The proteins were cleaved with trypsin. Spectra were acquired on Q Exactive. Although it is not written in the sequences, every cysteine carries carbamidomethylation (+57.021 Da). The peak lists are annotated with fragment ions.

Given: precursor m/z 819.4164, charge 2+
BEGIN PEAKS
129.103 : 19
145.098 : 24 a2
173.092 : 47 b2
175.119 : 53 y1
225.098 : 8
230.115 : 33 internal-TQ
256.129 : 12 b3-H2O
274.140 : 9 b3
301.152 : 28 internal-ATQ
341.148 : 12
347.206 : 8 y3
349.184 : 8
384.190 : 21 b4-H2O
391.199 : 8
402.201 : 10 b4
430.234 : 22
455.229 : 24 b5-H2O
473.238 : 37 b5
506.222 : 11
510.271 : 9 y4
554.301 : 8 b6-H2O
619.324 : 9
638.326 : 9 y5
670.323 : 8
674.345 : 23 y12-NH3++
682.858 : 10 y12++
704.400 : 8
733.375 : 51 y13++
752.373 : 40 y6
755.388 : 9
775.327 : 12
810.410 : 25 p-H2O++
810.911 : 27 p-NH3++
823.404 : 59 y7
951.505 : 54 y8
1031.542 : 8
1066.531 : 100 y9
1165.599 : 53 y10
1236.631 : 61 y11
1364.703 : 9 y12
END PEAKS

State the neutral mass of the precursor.
Result 1636.818 Da; calc: (m/z − 1.00728) × 2.

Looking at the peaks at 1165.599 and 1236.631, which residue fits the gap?
Between the peaks lies a gap of 71.032, matching alanine (A), for which the residue mass is 71.037.

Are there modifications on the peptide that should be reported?
No modifications to list.

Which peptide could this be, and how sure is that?
TATQAVDKANQYATR
ID confidence: 99%

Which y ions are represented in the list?
y1, y3, y4, y5, y6, y7, y8, y9, y10, y11, y12 and y13.